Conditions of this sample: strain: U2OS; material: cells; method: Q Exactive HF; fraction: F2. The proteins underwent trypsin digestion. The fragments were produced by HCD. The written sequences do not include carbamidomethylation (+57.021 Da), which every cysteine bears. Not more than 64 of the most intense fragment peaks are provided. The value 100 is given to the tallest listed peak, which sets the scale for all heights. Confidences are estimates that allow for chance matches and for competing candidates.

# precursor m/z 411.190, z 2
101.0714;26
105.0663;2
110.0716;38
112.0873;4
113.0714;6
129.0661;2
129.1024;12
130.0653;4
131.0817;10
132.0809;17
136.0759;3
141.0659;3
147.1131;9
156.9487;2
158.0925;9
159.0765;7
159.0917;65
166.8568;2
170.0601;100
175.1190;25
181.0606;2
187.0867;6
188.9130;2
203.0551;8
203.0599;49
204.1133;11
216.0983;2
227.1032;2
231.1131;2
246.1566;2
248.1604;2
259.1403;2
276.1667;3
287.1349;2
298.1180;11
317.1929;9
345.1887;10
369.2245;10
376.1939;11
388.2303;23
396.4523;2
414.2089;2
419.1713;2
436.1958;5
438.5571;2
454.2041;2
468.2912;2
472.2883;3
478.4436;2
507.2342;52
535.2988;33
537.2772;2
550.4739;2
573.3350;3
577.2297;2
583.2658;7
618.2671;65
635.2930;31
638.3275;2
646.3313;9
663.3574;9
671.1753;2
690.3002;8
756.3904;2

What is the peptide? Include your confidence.
1. WQACTR	secure, 99%

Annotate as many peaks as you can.
618.27	y_5-NH3
159.09	imm. W
507.23	y_4
635.29	y_5
101.07	imm. Q
175.12	y_1
298.12	b_2-NH3
158.09	y_1-NH3
436.20	y_3
112.09	imm. R-NH3
276.17	y_2
419.17	y_3-NH3
259.14	y_2-NH3
Likely interfering peptide: ASQFAAAR/2 at m/z 411.22, with b_2 159.08, y_2 246.16, b_3 287.13, y_3 317.19, y_4 388.23, y_5 535.30, y_6 663.36